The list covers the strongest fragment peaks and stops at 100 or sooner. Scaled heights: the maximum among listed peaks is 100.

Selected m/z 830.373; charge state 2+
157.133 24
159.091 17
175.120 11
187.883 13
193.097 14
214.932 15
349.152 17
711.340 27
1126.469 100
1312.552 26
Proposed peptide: AIYWNDADQGTSYR
Est. probability: 90%
Formula: C73H102N20O25 | Calculated monoisotopic mass: 1658.7325 Da | Share of listed intensity explained: 78% | Bonds covered: 4 of 13 | Organism: Pseudomonas aeruginosa | Order not fixed by the main ion series: A1-Y3, N5-D8, Q9-Y13
Fragment annotation:
157.133: a2
159.091: immonium W
175.120: y1
711.340: y6
1126.469: y10
1312.552: y11

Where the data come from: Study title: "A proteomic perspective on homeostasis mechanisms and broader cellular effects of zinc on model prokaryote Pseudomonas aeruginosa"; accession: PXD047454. Biological source: Pseudomonas aeruginosa PAO1. Cell pellets lysed in HEPES/SDS, benzonase, DTT/iodoacetamide, magnetic bead (SP3-like) clean-up, trypsin digestion; C18 nanoLC 240-min gradient on Q Exactive, DDA top10 and DIA 24 m/z windows. Conditions of this sample: material: cells; medium: M9 minimal medium; time: 16 h (mid-log phase). Proteins were cut into peptides with trypsin. The data come from Q Exactive.